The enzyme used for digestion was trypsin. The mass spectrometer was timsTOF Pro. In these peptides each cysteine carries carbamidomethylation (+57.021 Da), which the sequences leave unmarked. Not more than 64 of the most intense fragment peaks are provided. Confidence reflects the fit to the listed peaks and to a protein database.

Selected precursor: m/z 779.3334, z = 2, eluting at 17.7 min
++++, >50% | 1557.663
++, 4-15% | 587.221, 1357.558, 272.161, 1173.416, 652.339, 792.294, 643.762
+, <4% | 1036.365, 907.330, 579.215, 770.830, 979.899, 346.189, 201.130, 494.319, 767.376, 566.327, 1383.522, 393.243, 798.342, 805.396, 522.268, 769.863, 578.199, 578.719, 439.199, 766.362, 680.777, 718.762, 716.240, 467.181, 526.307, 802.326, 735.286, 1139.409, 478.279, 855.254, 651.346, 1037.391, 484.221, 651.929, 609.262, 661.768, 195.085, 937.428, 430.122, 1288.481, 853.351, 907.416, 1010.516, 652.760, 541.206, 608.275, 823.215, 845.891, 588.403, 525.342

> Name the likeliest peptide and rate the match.
SLAIHES[Formyl]GCNDNGR
Reliability: strong

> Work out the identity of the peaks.
m/z 1557.663: prec
m/z 587.221: y10++
m/z 1357.558: y12
m/z 272.161: b3
m/z 1173.416: y10
m/z 792.294: y7
m/z 643.762: y11++
m/z 1036.365: y9
m/z 907.330: y8
m/z 770.830: prec-NH3++
m/z 346.189: y3
m/z 805.396: b8-H2O
m/z 578.719: y10-NH3++
m/z 766.362: b7
m/z 735.286: y6
m/z 651.346: b6